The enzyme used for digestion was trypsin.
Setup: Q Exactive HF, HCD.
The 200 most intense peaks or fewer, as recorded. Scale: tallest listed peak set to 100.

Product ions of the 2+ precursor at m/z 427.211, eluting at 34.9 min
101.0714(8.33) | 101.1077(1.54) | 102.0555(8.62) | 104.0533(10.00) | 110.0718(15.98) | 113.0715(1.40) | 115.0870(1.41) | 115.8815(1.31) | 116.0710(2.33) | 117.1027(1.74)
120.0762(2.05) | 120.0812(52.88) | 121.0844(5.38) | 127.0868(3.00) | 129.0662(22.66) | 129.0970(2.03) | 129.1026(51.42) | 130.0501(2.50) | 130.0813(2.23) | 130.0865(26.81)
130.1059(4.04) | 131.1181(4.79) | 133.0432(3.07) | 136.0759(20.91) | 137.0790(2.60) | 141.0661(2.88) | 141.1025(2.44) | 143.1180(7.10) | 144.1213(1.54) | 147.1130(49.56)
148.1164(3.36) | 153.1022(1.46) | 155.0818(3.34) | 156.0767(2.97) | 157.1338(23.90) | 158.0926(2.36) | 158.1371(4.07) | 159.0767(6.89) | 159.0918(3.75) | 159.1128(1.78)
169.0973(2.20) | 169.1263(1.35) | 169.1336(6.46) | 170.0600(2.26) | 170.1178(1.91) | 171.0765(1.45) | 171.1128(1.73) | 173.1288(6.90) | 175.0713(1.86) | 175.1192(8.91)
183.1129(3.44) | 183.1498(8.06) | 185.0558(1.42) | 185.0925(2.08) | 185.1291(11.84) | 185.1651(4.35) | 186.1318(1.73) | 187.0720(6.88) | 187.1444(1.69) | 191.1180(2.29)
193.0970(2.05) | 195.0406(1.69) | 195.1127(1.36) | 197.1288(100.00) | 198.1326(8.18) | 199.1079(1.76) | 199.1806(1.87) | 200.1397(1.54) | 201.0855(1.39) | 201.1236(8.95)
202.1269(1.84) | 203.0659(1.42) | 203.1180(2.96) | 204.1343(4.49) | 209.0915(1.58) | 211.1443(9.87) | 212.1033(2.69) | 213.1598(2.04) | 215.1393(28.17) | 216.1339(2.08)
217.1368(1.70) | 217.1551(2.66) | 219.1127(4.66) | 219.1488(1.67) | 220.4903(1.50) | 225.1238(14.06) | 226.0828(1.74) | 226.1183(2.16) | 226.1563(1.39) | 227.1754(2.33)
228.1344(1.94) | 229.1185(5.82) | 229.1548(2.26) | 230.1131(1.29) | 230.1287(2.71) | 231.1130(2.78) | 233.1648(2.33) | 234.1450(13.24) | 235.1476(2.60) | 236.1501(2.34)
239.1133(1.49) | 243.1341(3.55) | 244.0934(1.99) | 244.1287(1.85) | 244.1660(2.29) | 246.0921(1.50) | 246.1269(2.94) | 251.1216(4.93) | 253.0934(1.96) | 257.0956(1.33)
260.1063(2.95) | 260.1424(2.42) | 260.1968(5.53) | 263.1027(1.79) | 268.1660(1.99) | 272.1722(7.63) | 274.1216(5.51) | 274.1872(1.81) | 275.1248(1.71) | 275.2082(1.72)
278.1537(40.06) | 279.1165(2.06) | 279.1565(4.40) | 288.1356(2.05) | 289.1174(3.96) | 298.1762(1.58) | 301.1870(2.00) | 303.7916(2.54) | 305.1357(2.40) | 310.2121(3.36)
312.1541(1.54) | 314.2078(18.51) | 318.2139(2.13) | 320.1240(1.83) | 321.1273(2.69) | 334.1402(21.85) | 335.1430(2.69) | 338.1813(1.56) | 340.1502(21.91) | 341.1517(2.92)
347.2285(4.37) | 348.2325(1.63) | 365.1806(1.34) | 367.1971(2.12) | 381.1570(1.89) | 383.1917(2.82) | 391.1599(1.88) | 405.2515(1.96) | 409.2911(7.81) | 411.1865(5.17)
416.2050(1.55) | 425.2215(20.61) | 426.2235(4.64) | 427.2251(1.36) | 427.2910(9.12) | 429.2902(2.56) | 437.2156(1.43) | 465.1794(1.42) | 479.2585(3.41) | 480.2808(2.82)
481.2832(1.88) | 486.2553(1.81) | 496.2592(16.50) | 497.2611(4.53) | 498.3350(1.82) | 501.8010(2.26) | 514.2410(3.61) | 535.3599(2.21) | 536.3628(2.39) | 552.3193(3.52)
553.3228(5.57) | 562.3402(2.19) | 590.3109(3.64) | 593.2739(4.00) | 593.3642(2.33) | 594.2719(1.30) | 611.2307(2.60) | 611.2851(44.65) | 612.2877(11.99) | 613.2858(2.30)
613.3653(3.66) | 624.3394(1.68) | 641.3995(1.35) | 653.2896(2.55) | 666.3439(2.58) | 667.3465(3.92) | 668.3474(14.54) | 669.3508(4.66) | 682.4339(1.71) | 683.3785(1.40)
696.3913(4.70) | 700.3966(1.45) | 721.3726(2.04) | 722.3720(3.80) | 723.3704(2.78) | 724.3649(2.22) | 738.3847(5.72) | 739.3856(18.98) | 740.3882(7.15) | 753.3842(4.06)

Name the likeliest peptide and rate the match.
EIDAFMK - 99%

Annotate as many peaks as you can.
101.1077 immonium K, 102.0555 a1, 104.0533 immonium M, 120.0812 immonium F, 121.0844 immonium F M+1, 129.1026 y1-H2O, 130.0865 y1-NH3, 147.1130 y1, 148.1164 y1 M+1, 215.1393 a2, 225.1238 b2-H2O, 243.1341 b2, 260.1424 y2-H2O, 278.1537 y2, 279.1565 y2 M+1, 334.1402 int DAF, 335.1430 int DAF M+1, 340.1502 b3-H2O, 341.1517 b3-H2O M+1, 411.1865 b4-H2O, 425.2215 y3, 426.2235 y3 M+1, 427.2251 y3 M+2, 465.1794 int DAFM, 496.2592 y4, 497.2611 y4 M+1, 593.2739 y5-H2O, 594.2719 y5-H2O M+1, 611.2851 y5, 612.2877 y5 M+1, 613.2858 y5 M+2, 724.3649 y6

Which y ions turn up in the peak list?
y1, y2, y3, y4, y5 and y6.

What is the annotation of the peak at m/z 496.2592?
m/z 496.2592 is identified as y4, representing the last 4 residues (AFMK), charge 1+.

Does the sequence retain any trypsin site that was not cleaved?
No, none.

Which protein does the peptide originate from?
Calretinin-like isoform X1 (LOC116306418, A0A6P8IY05, Actinia tenebrosa), residues 78 to 84.